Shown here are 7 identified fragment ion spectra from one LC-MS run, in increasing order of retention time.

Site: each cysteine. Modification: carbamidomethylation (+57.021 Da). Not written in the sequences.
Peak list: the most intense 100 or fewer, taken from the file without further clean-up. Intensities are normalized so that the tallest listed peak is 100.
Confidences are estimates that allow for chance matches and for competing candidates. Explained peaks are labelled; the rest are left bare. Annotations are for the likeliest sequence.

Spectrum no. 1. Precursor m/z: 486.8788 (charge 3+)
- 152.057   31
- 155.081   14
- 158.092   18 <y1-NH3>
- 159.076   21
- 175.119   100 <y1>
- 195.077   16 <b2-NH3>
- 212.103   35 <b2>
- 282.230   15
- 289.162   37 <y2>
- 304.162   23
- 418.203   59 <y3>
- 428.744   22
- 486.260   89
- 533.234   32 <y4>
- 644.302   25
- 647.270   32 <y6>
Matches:
* NPNLSGGGDGGDENR - 90%
Elemental formula: C55H87N21O26; Explained intensity: 58%

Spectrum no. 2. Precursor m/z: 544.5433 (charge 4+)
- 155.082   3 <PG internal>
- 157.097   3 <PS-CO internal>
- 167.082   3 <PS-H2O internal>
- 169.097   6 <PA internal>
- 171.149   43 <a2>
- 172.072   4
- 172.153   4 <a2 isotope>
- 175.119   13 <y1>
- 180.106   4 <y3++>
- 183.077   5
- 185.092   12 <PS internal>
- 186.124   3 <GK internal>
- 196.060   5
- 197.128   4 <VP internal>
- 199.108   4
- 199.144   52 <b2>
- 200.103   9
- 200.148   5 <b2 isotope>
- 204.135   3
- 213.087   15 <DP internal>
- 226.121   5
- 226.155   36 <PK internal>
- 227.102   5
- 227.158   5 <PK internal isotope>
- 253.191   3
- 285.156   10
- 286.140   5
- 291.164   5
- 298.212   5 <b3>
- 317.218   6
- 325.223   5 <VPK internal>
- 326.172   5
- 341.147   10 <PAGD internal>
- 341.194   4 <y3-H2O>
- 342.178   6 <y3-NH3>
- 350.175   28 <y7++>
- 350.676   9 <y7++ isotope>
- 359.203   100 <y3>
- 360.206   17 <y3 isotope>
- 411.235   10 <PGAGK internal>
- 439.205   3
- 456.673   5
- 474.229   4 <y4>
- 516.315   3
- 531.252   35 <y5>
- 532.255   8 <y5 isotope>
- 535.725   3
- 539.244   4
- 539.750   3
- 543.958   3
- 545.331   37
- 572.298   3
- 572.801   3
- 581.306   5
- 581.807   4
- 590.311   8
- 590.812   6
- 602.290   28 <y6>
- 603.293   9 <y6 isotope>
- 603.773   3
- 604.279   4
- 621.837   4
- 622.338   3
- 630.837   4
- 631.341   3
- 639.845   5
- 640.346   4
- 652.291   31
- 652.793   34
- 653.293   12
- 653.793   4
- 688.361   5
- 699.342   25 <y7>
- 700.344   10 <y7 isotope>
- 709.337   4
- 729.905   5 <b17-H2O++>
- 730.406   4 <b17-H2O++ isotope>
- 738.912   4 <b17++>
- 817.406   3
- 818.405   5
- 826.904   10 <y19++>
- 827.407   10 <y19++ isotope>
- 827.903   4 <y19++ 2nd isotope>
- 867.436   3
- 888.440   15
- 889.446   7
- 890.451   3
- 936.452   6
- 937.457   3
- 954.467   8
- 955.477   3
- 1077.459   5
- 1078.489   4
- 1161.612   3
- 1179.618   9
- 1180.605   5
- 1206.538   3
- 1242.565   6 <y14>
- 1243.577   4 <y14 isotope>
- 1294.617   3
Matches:
* VVVPKPGAGKPSAGGSSPAGDPSR - 99%
Elemental formula: C93H155N29O31; Explained intensity: 60%
Probable co-eluting peptide: AQAEGDIEVR, 2+, precursor 544.27. Ions: b2 (200.103); y4 (516.315); y5 (631.341); y6 (688.361); y7 (817.406); y8 (888.440)

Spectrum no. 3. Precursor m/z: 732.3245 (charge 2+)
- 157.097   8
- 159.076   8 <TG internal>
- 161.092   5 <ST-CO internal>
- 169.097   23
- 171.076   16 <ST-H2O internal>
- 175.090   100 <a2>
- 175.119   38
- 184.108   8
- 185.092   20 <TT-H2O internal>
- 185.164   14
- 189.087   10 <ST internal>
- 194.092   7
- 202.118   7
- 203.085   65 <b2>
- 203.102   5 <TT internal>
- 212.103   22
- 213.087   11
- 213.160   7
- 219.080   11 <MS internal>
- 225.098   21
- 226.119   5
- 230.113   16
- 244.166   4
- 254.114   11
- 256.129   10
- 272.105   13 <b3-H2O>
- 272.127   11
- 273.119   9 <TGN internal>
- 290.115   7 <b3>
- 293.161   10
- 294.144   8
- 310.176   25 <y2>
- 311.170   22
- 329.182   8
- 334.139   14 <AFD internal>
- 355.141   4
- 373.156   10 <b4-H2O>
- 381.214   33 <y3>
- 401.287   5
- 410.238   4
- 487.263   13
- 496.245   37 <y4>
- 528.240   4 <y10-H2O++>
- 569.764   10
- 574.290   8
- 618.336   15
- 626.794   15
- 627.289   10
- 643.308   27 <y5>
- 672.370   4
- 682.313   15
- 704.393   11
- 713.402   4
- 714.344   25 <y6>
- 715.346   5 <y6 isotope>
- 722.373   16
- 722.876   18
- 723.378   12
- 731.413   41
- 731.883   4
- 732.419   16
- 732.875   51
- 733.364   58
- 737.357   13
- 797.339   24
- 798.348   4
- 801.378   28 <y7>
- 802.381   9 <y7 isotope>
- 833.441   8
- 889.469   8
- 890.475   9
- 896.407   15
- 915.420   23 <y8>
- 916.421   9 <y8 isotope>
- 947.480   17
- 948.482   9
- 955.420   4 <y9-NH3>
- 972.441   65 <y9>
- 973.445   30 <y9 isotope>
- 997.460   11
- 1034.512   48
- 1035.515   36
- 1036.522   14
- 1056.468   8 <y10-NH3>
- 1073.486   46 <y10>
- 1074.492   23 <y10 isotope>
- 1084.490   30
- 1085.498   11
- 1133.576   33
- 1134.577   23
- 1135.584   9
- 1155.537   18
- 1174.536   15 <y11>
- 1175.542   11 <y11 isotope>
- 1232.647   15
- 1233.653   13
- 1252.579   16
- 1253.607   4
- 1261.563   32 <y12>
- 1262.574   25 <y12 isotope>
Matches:
* AMSTTGNSAFDAYK - 99%
Elemental formula: C62H94N16O23S; Explained intensity: 44%
Probable co-eluting peptide: LVPASTVDADSYAR, 2+, precursor 732.87. Ions: y1 (175.119); b2 (213.160); y6 (682.313); y7 (797.339); y8 (896.407); y9 (997.460); y10 (1084.490); y12 (1252.579)

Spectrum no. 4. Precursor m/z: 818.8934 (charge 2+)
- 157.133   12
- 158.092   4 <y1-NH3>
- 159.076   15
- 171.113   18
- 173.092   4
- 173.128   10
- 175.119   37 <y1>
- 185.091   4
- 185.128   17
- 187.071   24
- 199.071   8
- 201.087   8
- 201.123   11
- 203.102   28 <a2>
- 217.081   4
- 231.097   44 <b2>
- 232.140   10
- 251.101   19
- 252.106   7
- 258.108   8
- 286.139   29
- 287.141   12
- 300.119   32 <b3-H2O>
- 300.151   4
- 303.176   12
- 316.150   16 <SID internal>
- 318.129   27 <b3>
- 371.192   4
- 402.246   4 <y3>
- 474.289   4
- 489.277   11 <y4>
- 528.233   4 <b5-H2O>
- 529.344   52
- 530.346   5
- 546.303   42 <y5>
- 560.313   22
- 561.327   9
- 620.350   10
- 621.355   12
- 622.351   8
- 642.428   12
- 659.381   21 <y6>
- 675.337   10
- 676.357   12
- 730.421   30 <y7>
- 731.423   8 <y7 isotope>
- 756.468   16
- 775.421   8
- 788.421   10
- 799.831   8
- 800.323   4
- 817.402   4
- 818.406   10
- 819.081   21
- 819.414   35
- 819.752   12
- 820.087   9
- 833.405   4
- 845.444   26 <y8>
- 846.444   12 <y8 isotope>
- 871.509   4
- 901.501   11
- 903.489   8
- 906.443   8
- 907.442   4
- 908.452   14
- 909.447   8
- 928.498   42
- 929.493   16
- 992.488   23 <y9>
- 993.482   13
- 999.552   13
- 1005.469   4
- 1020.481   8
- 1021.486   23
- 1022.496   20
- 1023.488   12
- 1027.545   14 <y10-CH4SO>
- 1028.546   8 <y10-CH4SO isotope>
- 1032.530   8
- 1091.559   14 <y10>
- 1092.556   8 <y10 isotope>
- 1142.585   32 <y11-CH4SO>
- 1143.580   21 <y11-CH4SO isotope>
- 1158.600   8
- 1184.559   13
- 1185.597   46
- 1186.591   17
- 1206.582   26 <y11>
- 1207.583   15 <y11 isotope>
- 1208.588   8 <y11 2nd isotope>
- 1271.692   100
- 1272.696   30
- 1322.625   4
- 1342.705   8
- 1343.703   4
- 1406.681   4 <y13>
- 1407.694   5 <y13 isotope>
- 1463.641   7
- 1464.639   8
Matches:
* TESIDVM[Oxidation]DALGSNIR - 99%
Elemental formula: C66H113N19O27S; Explained intensity: 34%

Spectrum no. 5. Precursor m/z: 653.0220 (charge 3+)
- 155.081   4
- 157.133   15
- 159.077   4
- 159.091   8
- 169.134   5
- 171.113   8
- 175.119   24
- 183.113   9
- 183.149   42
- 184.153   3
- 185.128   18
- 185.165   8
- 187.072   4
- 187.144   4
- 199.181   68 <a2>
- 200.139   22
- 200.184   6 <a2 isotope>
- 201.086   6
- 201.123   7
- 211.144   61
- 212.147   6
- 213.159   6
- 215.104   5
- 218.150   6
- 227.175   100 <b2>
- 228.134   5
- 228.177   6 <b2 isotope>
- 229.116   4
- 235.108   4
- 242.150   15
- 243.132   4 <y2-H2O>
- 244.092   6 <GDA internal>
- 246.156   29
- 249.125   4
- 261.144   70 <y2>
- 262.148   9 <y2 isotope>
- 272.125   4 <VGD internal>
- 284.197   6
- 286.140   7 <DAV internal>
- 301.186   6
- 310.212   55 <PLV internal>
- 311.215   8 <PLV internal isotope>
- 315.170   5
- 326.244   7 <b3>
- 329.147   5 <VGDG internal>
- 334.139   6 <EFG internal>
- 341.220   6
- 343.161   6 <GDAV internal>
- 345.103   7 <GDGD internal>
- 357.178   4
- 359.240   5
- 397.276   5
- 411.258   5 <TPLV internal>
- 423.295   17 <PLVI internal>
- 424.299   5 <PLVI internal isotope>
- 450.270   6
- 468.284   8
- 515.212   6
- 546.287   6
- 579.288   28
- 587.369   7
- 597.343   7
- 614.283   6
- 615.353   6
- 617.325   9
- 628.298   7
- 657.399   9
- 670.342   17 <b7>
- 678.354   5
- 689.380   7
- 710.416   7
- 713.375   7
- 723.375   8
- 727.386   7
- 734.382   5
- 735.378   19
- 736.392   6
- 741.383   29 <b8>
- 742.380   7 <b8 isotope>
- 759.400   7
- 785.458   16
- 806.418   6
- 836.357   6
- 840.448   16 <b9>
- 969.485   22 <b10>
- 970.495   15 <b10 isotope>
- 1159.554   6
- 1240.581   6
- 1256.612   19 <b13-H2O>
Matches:
* ILVGDGDAVEFGTPLVIIE - 90%
Elemental formula: C90H145N19O29; Explained intensity: 47%

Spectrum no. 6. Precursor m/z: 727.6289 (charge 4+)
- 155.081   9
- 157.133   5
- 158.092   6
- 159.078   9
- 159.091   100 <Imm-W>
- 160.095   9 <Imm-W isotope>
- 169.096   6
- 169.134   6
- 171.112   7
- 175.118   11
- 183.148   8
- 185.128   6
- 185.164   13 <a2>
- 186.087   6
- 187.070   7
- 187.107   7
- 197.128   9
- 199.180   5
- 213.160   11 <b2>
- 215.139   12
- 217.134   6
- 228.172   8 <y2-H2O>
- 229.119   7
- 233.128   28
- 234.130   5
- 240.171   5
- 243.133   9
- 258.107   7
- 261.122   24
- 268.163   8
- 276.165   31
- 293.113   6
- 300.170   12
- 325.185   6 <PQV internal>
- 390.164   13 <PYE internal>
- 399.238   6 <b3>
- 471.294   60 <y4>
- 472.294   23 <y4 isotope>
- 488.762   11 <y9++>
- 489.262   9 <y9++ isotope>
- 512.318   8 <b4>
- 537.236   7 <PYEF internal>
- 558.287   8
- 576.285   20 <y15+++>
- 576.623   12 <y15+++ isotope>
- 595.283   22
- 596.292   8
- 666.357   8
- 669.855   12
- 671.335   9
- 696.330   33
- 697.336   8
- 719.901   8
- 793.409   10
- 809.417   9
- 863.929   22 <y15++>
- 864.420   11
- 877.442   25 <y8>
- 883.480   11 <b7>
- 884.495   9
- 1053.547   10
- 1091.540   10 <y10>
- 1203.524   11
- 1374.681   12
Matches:
* VLWLLEELGQPYEFVDVGPHDPQVK - 90%
Elemental formula: C137H203N31O39; Explained intensity: 46%

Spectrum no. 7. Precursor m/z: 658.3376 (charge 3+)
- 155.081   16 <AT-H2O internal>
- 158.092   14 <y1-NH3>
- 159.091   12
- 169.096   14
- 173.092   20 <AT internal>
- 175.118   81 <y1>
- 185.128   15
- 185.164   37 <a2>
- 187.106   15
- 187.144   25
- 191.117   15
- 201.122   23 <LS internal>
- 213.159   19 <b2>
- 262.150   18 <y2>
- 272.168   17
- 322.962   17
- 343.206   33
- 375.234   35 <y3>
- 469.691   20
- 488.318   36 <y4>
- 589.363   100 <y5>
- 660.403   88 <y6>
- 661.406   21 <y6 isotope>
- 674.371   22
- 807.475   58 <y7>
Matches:
* IVAGYEAFADEFATILSR - 90%
Elemental formula: C91H137N21O28; Explained intensity: 73%

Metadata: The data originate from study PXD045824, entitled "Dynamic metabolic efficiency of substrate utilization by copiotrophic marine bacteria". Species in the dataset: Alteromonas macleodii and Ruegeria pomeroyi DSS-3. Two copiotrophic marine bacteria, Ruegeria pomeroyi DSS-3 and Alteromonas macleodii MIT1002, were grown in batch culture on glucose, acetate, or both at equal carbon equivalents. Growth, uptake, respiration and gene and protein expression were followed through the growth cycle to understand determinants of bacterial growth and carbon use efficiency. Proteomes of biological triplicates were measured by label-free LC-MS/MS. The sample: strain: DSS-3; material: cells; medium: acetate. Proteolysis was carried out with trypsin. Tandem mass spectra were obtained on Orbitrap Fusion.